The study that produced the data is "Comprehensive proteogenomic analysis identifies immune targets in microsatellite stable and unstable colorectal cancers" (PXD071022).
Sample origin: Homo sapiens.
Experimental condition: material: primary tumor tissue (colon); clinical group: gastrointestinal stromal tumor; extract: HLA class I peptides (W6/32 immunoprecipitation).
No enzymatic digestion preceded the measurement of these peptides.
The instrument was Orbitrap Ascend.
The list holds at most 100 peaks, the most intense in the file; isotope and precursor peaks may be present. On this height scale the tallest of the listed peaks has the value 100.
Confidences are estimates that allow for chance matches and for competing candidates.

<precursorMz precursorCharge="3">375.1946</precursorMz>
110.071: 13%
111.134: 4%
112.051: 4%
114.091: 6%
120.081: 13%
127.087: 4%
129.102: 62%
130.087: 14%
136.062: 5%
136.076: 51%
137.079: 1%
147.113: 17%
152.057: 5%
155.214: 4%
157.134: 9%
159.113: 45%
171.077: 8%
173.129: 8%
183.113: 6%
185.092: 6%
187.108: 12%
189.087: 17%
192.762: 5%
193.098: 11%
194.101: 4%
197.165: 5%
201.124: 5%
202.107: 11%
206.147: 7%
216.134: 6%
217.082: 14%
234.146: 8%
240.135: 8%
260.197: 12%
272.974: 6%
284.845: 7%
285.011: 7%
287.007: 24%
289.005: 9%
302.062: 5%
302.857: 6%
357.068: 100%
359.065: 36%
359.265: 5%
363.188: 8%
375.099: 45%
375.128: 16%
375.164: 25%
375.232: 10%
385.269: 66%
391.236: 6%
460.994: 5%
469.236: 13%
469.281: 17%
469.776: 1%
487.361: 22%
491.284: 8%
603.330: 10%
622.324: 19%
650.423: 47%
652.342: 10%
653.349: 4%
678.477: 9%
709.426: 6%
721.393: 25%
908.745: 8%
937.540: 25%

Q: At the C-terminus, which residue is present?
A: It is lysine (K).

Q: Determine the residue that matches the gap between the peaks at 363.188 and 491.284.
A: The match is lysine (K): gap 128.096, residue mass 128.095.

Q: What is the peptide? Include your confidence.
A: SVSEVMKESK
ID confidence: 0.99

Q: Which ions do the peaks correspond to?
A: 147.113 y1, 234.146 y2, 363.188 y3, 491.284 y4, 622.324 y5, 721.393 y6, 469.236 y8++, 187.108 b2, 129.102 y1-H2O, 130.087 y1-NH3, 216.134 y2-H2O, 159.113 a2

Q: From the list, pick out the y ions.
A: y1, y2, y3, y4, y5, y6 and y8.

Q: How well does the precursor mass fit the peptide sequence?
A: theoretical_mz=375.1936; error=+2.6 ppm.